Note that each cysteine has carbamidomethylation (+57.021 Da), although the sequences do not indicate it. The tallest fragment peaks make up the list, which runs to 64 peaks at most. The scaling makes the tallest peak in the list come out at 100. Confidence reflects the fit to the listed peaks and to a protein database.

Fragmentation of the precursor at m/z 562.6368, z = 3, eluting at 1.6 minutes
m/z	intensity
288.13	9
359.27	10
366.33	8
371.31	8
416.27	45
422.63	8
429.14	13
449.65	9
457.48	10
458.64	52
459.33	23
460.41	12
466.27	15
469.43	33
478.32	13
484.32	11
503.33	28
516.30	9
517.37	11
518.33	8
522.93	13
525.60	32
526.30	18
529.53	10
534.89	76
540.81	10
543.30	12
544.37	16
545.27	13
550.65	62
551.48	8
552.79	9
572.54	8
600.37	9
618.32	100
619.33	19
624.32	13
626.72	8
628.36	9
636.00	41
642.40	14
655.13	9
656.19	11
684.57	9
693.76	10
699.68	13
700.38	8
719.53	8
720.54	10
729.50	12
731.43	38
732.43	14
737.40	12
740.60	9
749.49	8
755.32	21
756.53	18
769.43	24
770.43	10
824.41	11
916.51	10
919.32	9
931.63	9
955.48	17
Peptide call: EAVNQ[Deamidated]VISLLDSGALR
Assignment confidence: medium
Other possibilities: EAVN[Deamidated]QVISLLDSGALR (very low)
The doubt is over which residue is modified.
Peak identities under the best match: y2 at 288.13 | y3 at 359.27 | y7^2 at 366.33 | y4 at 416.27 | y8^2 at 422.63 | y9^2 at 466.27 | b9-H2O^2 at 469.43 | b9^2 at 478.32 | y5 at 503.33 | y10^2 at 522.93 | b10^2 at 534.89 | b5 at 543.30 | y11^2 at 572.54 | y6 at 618.32 | y6 13C at 619.33 | b6-H2O at 624.32 | b12-H2O^2 at 626.72 | b12^2 at 636.00 | b6 at 642.40 | y7 at 731.43 | y7 13C at 732.43 | b7-H2O at 737.40 | b7 at 755.32 | b8-H2O at 824.41 | b9 at 955.48

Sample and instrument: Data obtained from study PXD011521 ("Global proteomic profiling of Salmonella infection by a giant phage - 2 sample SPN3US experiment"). The enzyme used for digestion was trypsin. Data acquired on LTQ Orbitrap Velos. The fragment scans are low resolution (about ±0.5 m/z).